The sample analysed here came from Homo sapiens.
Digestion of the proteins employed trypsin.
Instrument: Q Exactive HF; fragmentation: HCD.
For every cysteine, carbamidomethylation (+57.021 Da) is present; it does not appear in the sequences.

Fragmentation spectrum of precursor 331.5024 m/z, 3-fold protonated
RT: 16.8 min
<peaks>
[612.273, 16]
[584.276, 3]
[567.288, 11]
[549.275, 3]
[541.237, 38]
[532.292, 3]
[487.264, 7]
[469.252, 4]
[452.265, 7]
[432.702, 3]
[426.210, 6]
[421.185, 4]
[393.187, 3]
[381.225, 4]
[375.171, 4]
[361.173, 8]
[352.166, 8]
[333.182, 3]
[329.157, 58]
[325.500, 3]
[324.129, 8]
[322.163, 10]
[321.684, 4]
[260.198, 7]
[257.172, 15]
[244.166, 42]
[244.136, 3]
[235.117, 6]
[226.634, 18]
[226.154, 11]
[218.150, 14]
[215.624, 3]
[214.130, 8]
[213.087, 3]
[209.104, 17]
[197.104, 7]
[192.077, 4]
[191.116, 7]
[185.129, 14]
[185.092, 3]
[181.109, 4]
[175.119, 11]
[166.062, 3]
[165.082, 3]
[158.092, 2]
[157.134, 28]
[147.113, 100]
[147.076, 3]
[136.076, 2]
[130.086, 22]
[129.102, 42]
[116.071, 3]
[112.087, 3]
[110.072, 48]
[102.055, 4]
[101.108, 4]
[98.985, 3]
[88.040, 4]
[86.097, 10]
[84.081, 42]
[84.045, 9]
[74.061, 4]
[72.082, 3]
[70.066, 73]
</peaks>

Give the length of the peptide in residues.
Length: 9 residues.

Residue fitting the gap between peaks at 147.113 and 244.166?
A residue mass of 97.053, that of proline (P), matches the observed gap of 97.053.

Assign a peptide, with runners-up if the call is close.
GRDPDAHPK
Probability correct: 99%
Other possibilities: none found

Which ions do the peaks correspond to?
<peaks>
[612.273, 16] b(6)
[584.276, 3] a(6)
[567.288, 11] y(5)
[549.275, 3] y(5)-H2O
[541.237, 38] b(5)
[532.292, 3] unassigned
[487.264, 7] unassigned
[469.252, 4] unassigned
[452.265, 7] y(4)
[432.702, 3] unassigned
[426.210, 6] b(4)
[421.185, 4] internal-PDAH
[393.187, 3] unassigned
[381.225, 4] y(3)
[375.171, 4] b(7)++
[361.173, 8] unassigned
[352.166, 8] unassigned
[333.182, 3] unassigned
[329.157, 58] b(3)
[325.500, 3] precursor-H2O+++
[324.129, 8] internal-DAH
[322.163, 10] unassigned
[321.684, 4] unassigned
[260.198, 7] unassigned
[257.172, 15] unassigned
[244.166, 42] y(2)
[244.136, 3] unassigned
[235.117, 6] internal-HP
[226.634, 18] y(4)++
[226.154, 11] y(2)-H2O
[218.150, 14] unassigned
[215.624, 3] unassigned
[214.130, 8] b(2)
[213.087, 3] internal-DP
[209.104, 17] internal-AH
[197.104, 7] b(2)-NH3
[192.077, 4] unassigned
[191.116, 7] y(3)++
[185.129, 14] unassigned
[185.092, 3] internal-DP-CO
[181.109, 4] internal-AH-CO
[175.119, 11] unassigned
[166.062, 3] unassigned
[165.082, 3] b(3)++
[158.092, 2] unassigned
[157.134, 28] unassigned
[147.113, 100] y(1)
[147.076, 3] unassigned
[136.076, 2] unassigned
[130.086, 22] y(1)-NH3
[129.102, 42] y(1)-H2O
[116.071, 3] unassigned
[112.087, 3] imm. R-NH3
[110.072, 48] imm. H
[102.055, 4] unassigned
[101.108, 4] imm. K
[98.985, 3] unassigned
[88.040, 4] imm. D
[86.097, 10] unassigned
[84.081, 42] imm. K-NH3
[84.045, 9] unassigned
[74.061, 4] y(1)++
[72.082, 3] unassigned
[70.066, 73] imm. P
</peaks>

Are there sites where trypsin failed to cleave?
1 skipped, after R2.

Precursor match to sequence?
The calculated value is m/z 331.5018, and the resulting error is +1.8 ppm.

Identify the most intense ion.
The ion y(1) accounts for m/z 147.113: the last residue (K), charge 1+.

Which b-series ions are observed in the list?
b2, b3, b4, b5, b6 and b7.